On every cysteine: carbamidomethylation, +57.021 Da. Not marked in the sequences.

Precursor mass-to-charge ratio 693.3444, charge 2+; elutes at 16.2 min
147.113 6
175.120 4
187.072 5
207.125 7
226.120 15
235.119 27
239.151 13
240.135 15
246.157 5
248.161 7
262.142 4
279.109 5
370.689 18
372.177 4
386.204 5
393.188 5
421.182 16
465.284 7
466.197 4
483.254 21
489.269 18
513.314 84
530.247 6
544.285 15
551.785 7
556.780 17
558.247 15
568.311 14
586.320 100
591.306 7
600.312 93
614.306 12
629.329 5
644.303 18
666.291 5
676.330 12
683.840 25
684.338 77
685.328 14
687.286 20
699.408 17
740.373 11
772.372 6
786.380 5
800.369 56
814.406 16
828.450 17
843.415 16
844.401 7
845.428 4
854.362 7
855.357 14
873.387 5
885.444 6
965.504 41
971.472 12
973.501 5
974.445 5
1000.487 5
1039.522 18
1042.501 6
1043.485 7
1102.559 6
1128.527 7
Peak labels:
147.113: y1 +K
248.161: y2 +T
489.269: y5 +PGS
586.320: y6 +P
699.408: y7 +L
828.450: y8 +E
965.504: y9 +H
483.254: y9++
1102.559: y10 +H
551.785: y10++
600.312: y11++ +P
187.072: b2 +GE
421.182: b4 +PH
558.247: b5 +H
687.286: b6 +E
800.369: b7 +L
568.311: y6-H2O
591.306: y11-H2O++
393.188: a4
530.247: a5
772.372: a7
684.338: parent-H2O++
207.125: internal PH-CO
235.119: internal PH
372.177: internal PHH
614.306: internal PHHEL
Proposed sequence: GEPHHELPPGSTK, probability 99%
Mods: none
Error: +0.5 ppm
Bond coverage: 9 of 12
Protein match: Cellular tumor antigen p53 (TP53, P04637)
Organism: Homo sapiens
Order not fixed by the main ion series: G1-E2, P9-S11

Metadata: Taxonomy: Homo sapiens. Recorded for this sample: strain: HEK293T; material: virus-like particles; genotype: GAG-unrelated bait (control). Proteins were subjected to digestion with trypsin. The experiment used HCD for fragmentation.